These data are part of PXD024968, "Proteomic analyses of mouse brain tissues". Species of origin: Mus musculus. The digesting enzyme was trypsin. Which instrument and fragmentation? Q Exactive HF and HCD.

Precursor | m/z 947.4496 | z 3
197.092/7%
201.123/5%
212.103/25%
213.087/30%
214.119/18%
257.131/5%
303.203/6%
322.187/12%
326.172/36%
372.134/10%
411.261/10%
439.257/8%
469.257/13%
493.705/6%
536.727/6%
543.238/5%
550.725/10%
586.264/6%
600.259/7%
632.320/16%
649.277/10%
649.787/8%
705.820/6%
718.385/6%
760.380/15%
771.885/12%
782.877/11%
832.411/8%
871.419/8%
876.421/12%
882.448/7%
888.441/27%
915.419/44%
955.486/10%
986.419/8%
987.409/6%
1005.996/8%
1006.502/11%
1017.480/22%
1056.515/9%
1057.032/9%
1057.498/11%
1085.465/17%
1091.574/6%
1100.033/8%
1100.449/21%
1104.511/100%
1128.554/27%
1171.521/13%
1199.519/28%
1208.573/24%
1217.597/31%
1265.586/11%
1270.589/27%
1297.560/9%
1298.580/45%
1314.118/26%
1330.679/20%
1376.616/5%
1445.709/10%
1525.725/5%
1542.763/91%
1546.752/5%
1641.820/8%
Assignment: unassigned
Observed mass: 2839.327 Da